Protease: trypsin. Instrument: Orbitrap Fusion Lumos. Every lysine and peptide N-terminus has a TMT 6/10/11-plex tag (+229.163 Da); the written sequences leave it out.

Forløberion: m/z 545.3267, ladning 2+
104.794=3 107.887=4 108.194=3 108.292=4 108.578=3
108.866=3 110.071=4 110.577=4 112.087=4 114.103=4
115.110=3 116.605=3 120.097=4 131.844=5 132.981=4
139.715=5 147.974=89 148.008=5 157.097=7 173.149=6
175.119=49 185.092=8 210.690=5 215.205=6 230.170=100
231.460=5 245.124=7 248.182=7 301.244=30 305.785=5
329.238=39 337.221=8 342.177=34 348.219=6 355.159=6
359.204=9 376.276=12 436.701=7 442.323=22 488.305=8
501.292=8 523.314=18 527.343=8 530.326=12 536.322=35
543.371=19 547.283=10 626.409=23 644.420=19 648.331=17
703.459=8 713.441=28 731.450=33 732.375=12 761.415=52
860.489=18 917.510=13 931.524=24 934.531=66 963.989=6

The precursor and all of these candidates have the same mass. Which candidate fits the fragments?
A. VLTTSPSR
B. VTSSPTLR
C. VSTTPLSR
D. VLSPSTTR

A: VLTTSPSR. Matched b and y fragment ions: 10 for A, 3 for B, 3 for C and 7 for D.

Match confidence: high
Marked peaks:
* 230.170 = tag ion
* 761.415 = y7
* 175.119 = y1
* 329.238 = b1
* 536.322 = precursor-H2O^2
* 342.177 = y3-NH3
* 731.450 = b5
* 301.244 = a1
* 713.441 = b5-H2O
* 626.409 = b4-H2O
* 442.323 = b2
* 543.371 = b3
* 644.420 = b4
* 648.331 = y6
* 547.283 = y5
* 359.204 = y3
* 703.459 = a5
* 185.092 = int(SP)
* 157.097 = int(SP-CO)
* 245.124 = y2-NH3
* 112.087 = imm R-NH3